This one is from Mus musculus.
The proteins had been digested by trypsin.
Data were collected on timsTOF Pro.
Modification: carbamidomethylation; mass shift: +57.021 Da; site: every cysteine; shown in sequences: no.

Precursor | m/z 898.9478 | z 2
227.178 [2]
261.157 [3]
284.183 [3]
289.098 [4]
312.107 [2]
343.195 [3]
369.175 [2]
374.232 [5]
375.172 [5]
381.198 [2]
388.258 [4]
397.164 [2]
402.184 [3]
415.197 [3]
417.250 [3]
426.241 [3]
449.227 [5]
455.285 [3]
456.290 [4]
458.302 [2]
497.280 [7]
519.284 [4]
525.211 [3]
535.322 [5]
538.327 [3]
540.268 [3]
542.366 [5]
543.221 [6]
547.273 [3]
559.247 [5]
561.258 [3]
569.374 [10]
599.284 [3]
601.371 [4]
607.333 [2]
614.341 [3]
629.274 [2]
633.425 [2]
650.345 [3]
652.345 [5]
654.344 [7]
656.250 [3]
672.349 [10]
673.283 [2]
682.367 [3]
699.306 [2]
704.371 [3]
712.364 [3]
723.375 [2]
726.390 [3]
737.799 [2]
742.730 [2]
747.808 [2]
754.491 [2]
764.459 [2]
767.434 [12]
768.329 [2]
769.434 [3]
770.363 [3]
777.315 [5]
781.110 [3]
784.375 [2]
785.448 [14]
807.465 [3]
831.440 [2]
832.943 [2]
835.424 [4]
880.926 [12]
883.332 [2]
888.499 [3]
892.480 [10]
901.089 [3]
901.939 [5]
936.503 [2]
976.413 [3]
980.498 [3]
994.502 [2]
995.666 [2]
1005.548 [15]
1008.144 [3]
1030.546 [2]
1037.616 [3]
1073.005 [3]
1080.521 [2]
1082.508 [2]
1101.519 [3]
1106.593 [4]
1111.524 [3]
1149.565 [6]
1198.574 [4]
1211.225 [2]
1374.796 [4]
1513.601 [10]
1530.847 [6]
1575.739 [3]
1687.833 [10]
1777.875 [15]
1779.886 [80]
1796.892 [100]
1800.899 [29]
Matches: {"QCIGTMTIEIDFLQK": "90%"}
Elemental formula: C78H129N19O25S2 | Calculated monoisotopic mass: 1795.8848 Da | Precursor error: -2.1 ppm | Intensity explained: 26% | Bond coverage: 8 of 14 | Organism: Mus musculus | Measured neutral mass: 1795.881 Da
Marked peaks: 1796.89 (p); 1005.55 (y8); 892.48 (y7); 543.22 (b5-NH3); 535.32 (y4); 388.26 (y3); 289.10 (b2); 1106.59 (y9); 402.18 (b3); 650.35 (y5); 673.28 (b6-H2O)